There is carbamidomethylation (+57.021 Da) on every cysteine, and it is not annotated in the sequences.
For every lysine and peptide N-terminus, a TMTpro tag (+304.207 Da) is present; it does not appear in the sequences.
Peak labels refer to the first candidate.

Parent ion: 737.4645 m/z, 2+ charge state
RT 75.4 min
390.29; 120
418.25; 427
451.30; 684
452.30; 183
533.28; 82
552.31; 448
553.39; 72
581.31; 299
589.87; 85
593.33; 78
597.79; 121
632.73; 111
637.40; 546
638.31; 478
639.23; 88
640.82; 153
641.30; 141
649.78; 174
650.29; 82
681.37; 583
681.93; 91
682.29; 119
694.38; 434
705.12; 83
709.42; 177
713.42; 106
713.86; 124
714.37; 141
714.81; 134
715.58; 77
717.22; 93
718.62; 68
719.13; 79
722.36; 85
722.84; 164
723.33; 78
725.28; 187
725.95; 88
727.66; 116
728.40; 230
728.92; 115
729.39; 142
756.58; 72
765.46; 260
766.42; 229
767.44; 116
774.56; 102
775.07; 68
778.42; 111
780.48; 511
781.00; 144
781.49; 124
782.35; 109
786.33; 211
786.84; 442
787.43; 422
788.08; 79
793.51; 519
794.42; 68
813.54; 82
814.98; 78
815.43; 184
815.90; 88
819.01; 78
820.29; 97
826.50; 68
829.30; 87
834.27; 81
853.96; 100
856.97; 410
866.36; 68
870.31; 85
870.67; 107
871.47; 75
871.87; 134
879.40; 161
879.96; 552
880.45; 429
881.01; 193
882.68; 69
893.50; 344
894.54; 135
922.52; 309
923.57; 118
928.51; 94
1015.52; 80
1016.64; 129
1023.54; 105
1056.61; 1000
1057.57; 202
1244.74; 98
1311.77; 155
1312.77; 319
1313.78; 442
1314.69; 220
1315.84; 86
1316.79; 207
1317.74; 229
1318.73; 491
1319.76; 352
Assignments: 1056.61 = y6; 451.30 = y1; 681.37 = y3; 793.51 = b4; 780.48 = y4; 552.31 = y2; 694.38 = b3; 418.25 = b1; 893.50 = y5; 922.52 = b5; 581.31 = b2; 728.40 = precursor-H2O++; 1057.57 = y6 M+1; 452.30 = y1 M+1; 894.54 = y5 M+1; 390.29 = a1; 923.57 = b5 M+1; 1023.54 = b6; 794.42 = b4 M+1
Matches:
- IYLVETK - 0.99
Modified residues: only the fixed ones; Formula: C57[13C]14H118N10[15N]4O18; Precursor error: +3.0 ppm; Cleavages seen: 6 of 6; Measured neutral mass: 1472.914 Da; Order not fixed by the main ion series: none

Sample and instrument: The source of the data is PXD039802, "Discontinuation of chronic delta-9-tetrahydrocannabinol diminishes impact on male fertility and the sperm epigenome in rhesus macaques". Derived from Macaca mulatta. Conditions of this sample: run type: fraction series; material: seminal fluid; mixed conditions: pre-THC, moderate THC, heavy THC and post-discontinuation samples plus pooled reference. Proteins were subjected to digestion with trypsin. Spectra from Orbitrap Fusion. Low-resolution MS/MS; allow 0.5 m/z on fragment masses.